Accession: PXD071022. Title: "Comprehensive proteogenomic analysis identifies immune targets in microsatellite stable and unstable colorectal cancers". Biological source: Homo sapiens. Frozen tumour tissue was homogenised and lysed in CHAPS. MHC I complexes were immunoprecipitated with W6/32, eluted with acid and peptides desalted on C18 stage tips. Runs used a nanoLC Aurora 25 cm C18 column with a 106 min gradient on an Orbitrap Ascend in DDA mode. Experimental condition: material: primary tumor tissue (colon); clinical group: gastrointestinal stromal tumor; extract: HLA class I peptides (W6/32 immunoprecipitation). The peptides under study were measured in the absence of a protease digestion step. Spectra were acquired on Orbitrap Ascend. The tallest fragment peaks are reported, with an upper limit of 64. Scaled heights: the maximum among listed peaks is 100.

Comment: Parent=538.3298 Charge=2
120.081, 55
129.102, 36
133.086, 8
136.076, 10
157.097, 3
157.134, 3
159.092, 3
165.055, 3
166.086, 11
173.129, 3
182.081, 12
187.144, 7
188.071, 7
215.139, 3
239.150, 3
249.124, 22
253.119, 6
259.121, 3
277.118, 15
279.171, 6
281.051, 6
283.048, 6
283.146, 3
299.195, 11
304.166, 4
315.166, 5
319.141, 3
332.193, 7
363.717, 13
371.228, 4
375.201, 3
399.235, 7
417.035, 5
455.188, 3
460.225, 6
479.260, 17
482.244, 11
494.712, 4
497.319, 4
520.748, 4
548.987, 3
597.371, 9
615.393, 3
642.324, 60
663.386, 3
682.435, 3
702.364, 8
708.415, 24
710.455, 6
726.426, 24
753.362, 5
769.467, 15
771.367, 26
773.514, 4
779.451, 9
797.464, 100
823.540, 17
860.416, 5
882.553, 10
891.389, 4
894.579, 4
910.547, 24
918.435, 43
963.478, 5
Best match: KQLQVLLAY
Assignment confidence: 90%
Competing matches: n/a
Mods: none; Molecular formula: C51H86N12O13; Monoisotopic mass: 1074.6437 Da; Precursor mass error: +1.2 ppm; Share of listed intensity explained: 9%; Bond coverage: 4 of 8; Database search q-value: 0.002; Protein match: Small subunit processome component 20 homolog (UTP20, O75691); Protein's organism: Homo sapiens; Residues whose order the peaks leave open: K1-V5
Annotation:
120.081, 55 unassigned
129.102, 36 unassigned
133.086, 8 unassigned
136.076, 10 Y immonium
157.097, 3 unassigned
157.134, 3 unassigned
159.092, 3 unassigned
165.055, 3 unassigned
166.086, 11 unassigned
173.129, 3 unassigned
182.081, 12 y1
187.144, 7 unassigned
188.071, 7 unassigned
215.139, 3 unassigned
239.150, 3 b2-H2O
249.124, 22 unassigned
253.119, 6 y2
259.121, 3 unassigned
277.118, 15 unassigned
279.171, 6 unassigned
281.051, 6 unassigned
283.048, 6 unassigned
283.146, 3 unassigned
299.195, 11 unassigned
304.166, 4 unassigned
315.166, 5 unassigned
319.141, 3 unassigned
332.193, 7 unassigned
363.717, 13 unassigned
371.228, 4 unassigned
375.201, 3 unassigned
399.235, 7 unassigned
417.035, 5 unassigned
455.188, 3 unassigned
460.225, 6 unassigned
479.260, 17 unassigned
482.244, 11 unassigned
494.712, 4 unassigned
497.319, 4 unassigned
520.748, 4 unassigned
548.987, 3 unassigned
597.371, 9 b5
615.393, 3 unassigned
642.324, 60 unassigned
663.386, 3 unassigned
682.435, 3 unassigned
702.364, 8 unassigned
708.415, 24 unassigned
710.455, 6 b6
726.426, 24 unassigned
753.362, 5 unassigned
769.467, 15 unassigned
771.367, 26 unassigned
773.514, 4 unassigned
779.451, 9 unassigned
797.464, 100 unassigned
823.540, 17 b7
860.416, 5 unassigned
882.553, 10 unassigned
891.389, 4 unassigned
894.579, 4 b8
910.547, 24 unassigned
918.435, 43 unassigned
963.478, 5 unassigned